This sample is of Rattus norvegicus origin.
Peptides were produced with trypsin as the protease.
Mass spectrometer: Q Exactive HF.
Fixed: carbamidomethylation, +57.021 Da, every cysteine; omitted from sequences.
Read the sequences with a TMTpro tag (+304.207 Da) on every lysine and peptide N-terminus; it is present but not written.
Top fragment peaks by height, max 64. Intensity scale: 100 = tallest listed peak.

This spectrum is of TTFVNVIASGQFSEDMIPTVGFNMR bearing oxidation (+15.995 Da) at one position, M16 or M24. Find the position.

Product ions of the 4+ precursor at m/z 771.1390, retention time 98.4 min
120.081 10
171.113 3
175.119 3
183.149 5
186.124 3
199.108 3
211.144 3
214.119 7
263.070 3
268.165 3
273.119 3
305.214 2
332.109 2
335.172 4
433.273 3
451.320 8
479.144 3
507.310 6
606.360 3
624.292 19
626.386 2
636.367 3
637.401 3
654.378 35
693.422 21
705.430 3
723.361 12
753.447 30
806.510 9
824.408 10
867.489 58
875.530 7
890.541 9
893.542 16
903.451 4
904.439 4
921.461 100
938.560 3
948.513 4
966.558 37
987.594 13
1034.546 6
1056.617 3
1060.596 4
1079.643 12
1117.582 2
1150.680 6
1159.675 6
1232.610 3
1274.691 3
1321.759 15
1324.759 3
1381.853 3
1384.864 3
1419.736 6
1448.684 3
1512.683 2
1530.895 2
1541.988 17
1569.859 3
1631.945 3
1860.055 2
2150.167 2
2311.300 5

Site = M16; peptide = TTFVNVIASGQFSEDM[+15.9949]IPTVGFNMR. The signal assigned to y5 at 624.292, y6 at 723.361 and y8 at 921.461 is compatible with M16 and not with M24.

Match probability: 99%
Annotation: 175.119 y1, 624.292 y5, 723.361 y6, 824.408 y7, 921.461 y8, 1034.546 y9, 1512.683 y13, 507.310 b2, 654.378 b3, 753.447 b4, 867.489 b5, 966.558 b6, 1079.643 b7, 1150.680 b8, 1569.859 b12, 903.451 y8-H2O, 904.439 y8-NH3, 1117.582 y10-CH4SO, 1232.610 y11-CH4SO, 1448.684 y13-CH4SO, 636.367 b3-H2O, 626.386 a3, 938.560 a6, 171.113 int. PT-CO, 183.149 int. IP-CO, 186.124 int. VN-CO, 199.108 int. PT, 211.144 int. IP, 214.119 int. VN, 263.070 int. DM[+15.9949], 273.119 int. SGQ, 332.109 int. SED, 479.144 int. SEDM[+15.9949], 120.081 immonium F, 305.214 tag ion